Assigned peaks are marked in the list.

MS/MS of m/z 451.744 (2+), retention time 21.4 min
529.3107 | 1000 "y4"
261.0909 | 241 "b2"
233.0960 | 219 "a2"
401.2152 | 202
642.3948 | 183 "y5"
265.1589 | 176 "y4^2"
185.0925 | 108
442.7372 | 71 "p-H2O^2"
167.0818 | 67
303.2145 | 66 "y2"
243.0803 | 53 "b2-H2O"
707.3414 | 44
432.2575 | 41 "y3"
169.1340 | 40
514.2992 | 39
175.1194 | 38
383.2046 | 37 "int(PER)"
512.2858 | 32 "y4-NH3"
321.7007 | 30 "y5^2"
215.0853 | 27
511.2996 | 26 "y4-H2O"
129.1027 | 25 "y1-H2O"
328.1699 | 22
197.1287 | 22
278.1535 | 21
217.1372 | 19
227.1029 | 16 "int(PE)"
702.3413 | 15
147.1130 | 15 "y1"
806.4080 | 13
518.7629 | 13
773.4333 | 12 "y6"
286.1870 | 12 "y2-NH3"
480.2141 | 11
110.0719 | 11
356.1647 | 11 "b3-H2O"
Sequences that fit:
- EMIPERK, very high
Chemical formula: C38H67N11O12S | Calculated mass: 901.4691 Da | Explained intensity: 76% | Organism: Homo sapiens | Measured neutral mass: 901.473 Da

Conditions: The specimen is from Homo sapiens. The proteins were cleaved with trypsin. Spectra were acquired by HCD fragmentation.